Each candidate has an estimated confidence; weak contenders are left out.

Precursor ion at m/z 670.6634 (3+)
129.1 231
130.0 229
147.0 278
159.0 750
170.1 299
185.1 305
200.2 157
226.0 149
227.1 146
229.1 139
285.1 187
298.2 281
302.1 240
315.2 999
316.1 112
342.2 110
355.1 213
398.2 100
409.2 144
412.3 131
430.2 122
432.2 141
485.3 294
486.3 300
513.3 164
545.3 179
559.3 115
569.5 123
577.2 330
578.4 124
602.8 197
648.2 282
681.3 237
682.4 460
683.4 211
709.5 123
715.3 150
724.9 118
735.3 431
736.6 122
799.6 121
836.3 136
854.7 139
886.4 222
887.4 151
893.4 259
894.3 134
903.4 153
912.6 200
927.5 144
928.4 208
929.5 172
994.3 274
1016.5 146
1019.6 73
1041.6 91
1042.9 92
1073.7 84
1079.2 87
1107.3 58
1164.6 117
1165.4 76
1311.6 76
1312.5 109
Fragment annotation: 315.2 y3; 159.0 W immonium; 735.3 y7; 577.2 y5; 648.2 y6; 147.0 y1; 994.3 y10; 893.4 y9; 302.1 b2; 129.1 y1-H2O; 912.6 y17++; 903.4 b7 or y17-H2O++; 1016.5 b8; 836.3 y8; 894.3 y9 13C; 430.2 y4; 724.9 y14++; 1164.6 y12; 559.3 b9++ or y5-H2O; 1165.4 y12 13C; 1311.6 y13; 1107.3 y11
Peptide call: WDFLHFGLTGTSAFDPAK
Match probability: 99%
Calculated monoisotopic mass: 2008.9683 Da
Precursor mass error: +0.0 ppm
Matched intensity: 43%
Stretches of unproven order: F3-L4, P16-A17

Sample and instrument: Protease for the digest: trypsin. Instrument used: Orbitrap Fusion. Fragmentation used: HCD. Fragment tolerance: 0.5 m/z.